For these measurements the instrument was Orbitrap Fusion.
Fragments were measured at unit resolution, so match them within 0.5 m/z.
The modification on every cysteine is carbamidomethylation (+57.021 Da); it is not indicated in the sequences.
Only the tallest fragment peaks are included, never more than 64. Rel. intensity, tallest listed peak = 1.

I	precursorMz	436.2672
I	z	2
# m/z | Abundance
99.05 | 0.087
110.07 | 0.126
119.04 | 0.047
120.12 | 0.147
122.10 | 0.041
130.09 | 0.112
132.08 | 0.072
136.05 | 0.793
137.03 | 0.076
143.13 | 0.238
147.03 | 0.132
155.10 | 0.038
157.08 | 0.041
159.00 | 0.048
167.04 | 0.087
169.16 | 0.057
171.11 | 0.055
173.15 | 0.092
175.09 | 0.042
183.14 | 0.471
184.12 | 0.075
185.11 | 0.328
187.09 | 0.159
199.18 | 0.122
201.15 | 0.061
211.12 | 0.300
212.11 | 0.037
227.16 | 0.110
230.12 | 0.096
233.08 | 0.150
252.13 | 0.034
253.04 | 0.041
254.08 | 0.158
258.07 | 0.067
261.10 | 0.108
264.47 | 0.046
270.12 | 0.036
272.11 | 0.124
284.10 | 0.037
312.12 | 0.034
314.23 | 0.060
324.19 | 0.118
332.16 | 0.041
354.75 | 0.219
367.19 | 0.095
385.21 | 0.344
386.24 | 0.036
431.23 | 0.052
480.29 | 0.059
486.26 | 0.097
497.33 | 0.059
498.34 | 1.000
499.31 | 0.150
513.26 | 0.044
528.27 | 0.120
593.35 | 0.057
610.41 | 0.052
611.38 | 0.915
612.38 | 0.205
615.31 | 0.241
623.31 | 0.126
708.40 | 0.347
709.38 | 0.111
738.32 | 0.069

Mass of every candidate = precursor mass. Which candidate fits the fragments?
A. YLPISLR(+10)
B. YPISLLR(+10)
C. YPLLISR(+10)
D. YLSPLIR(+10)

C
A count of matched b and y ions gives 5 for A, 6 for B, 8 for C and 3 for D.

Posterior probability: 99%
Ions assigned:
185.11,y1
272.11,y2
385.21,y3
498.34,y4
611.38,y5
708.40,y6
354.75,y6^2+
261.10,b2
167.04,y1-18
254.08,y2-18
367.19,y3-18
480.29,y4-18
593.35,y5-18
233.08,a2
386.24,y3 isotope
499.31,y4 isotope
612.38,y5 isotope
709.38,y6 isotope